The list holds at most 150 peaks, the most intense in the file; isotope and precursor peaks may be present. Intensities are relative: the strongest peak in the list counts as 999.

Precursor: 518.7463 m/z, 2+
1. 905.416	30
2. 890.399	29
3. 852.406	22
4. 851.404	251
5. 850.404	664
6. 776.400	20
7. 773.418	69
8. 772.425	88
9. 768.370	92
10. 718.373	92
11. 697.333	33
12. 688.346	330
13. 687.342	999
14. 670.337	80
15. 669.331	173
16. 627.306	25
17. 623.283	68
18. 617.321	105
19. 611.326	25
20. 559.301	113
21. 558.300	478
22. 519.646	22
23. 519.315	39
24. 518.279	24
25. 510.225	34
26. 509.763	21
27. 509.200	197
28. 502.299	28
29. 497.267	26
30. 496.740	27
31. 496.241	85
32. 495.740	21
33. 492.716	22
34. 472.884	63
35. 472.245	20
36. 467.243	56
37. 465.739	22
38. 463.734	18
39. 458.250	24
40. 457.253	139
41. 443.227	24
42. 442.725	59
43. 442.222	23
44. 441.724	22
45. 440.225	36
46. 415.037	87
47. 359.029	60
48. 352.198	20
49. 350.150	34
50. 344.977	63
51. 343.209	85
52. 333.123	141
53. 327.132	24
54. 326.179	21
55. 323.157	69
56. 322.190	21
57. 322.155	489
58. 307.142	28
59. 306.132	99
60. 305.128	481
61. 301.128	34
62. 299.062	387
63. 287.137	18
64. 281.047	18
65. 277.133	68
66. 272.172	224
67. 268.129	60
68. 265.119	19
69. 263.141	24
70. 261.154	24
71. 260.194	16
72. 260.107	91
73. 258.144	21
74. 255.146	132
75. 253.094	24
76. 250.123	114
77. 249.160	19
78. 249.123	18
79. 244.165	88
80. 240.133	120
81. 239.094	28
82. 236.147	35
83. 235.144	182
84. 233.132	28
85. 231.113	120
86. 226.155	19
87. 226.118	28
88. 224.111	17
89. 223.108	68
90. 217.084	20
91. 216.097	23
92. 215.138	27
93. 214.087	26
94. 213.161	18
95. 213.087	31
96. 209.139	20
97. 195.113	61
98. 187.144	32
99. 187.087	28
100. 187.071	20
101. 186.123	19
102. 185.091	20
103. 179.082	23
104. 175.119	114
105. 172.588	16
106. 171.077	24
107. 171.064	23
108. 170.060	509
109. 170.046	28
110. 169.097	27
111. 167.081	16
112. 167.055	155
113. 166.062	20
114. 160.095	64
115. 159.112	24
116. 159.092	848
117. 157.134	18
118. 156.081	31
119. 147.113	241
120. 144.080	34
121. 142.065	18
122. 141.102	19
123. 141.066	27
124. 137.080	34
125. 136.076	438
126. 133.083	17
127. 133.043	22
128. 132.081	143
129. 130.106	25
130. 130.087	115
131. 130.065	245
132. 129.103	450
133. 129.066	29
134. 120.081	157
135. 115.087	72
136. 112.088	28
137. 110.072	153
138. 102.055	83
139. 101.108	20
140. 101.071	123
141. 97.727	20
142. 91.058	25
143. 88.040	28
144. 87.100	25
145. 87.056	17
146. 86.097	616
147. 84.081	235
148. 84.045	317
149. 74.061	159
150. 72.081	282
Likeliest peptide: WYETNAPR (confidence 99%)
Calculated monoisotopic mass: 1035.4774 Da | Matched intensity: 43% | Bonds covered: 7 of 7 | Source protein: Keratin, type I cytoskeletal 20 (KRT20, P35900) | Residues: 105-112 | Organism: Homo sapiens | Observed mass: 1035.478 Da | Residues the ladder does not order: none
Peaks accounted for: 74.061 is imm T, 84.045 is imm E-H2O, 87.056 is imm N, 102.055 is imm E, 112.088 is imm R-NH3, 136.076 is imm Y, 137.080 is imm Y 13C, 159.092 is imm W, 160.095 is imm W 13C, 175.119 is y1, 255.146 is y2-NH3, 272.172 is y2, 287.137 is int(TNA), 322.155 is a2, 323.157 is a2 13C, 326.179 is y3-NH3, 343.209 is y3, 350.150 is b2, 440.225 is y4-NH3, 457.253 is y4, 558.300 is y5, 559.301 is y5 13C, 669.331 is y6-H2O, 670.337 is y6-H2O 13C, 687.342 is y6, 688.346 is y6 13C, 850.404 is y7, 851.404 is y7 13C, 852.406 is y7 13C2

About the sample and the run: This sample is of Homo sapiens origin. The peptide ions were fragmented by HCD.